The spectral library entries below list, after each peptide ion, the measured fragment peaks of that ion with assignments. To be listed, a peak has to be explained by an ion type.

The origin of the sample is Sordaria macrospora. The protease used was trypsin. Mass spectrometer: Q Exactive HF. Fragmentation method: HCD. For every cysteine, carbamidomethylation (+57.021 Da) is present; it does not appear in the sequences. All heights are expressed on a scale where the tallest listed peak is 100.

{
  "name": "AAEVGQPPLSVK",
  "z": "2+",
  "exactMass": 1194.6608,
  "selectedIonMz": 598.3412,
  "productMz": [84.045, 84.081, 86.097, 101.072, 102.056, 115.087, 129.103, 130.086, 143.082, 147.113, 173.092, 183.113, 186.088, 201.087, 201.123, 229.116, 244.128, 272.124, 282.143, 285.155, 300.156, 308.195, 333.212, 343.199, 371.192, 395.229, 494.298, 543.348, 622.390, 640.404, 751.429, 808.453, 825.489, 924.544],
  "int": [10, 9, 25, 2, 17, 26, 11, 8, 53, 11, 2, 8, 10, 10, 12, 3, 3, 45, 2, 10, 3, 8, 7, 4, 4, 9, 4, 9, 9, 100, 7, 3, 27, 11],
  "ann": ["imm. E-H2O", "imm. K-NH3", "imm. L/I", "imm. Q", "imm. E", "a2", "y1-H2O", "y1-NH3", "b2", "y1", "int AE-CO", "int LS-H2O", "int GQ", "int AE", "int LS", "int EV", "a3", "b3", "int AEV-H2O", "int VGQ", "int AEV", "int PPL", "y3", "a4", "b4", "int PPLS", "int PPLSV", "y5", "y6-H2O", "y6", "y7-NH3", "y8-NH3", "y8", "y9"]
}
Estimated confidence: 99%

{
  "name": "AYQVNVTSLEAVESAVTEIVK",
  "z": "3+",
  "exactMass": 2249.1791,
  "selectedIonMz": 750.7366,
  "productMz": [173.128, 183.113, 201.123, 207.113, 214.119, 235.108, 246.181, 359.263, 363.165, 431.214, 443.252, 488.310, 589.358, 675.345, 688.425, 759.460, 846.496, 975.544, 1074.605, 1145.619],
  "int": [20, 18, 25, 68, 18, 21, 22, 16, 58, 12, 18, 27, 66, 25, 79, 31, 88, 100, 19, 22],
  "ann": ["int VT-CO", "int VT-H2O", "int VT", "a2", "int VN", "b2", "y2", "y3", "b3", "int TSLE", "int VTEI", "y4", "y5", "b6", "y6", "y7", "y8", "y9", "y10", "y11"]
}
Estimated confidence: 99%